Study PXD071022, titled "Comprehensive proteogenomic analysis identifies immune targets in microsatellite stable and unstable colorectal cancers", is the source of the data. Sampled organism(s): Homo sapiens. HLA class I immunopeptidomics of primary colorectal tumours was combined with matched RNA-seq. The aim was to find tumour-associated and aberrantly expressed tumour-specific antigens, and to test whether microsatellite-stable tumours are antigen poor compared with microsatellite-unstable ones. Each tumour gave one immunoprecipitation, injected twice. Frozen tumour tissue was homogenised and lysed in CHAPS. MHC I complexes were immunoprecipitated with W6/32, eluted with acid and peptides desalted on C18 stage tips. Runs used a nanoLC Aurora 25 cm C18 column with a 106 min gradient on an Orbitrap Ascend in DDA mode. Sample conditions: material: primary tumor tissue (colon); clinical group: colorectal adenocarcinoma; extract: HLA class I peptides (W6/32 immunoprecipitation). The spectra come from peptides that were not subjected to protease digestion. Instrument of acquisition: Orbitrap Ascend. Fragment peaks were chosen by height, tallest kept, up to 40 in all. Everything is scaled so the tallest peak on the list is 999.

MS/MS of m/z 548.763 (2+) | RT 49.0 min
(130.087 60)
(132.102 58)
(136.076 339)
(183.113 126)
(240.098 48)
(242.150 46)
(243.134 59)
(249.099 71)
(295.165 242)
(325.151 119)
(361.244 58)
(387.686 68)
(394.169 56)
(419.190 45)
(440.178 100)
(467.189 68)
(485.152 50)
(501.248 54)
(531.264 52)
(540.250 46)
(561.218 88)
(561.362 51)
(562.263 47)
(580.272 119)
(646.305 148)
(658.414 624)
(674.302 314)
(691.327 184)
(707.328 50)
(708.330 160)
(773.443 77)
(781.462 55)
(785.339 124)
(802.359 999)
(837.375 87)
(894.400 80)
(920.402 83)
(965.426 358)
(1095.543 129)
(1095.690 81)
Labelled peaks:
y1: 132.102
imm. Y: 136.076
internal LQ: 242.150
y2: 295.165
precursor-NH3++: 540.250
b5: 561.218
a6: 646.305
b6: 674.302
b7-NH3: 785.339
b7: 802.359
b8: 965.426
Candidate: GHDHNLQYL (confidence 0.99)
PTMs: none; Formula: C48H69N15O15; Calculated monoisotopic mass: 1095.5098 Da; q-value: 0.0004; From protein: Tartrate-resistant acid phosphatase type 5 (ACP5, P13686); Residues whose order the peaks leave open: G1-N5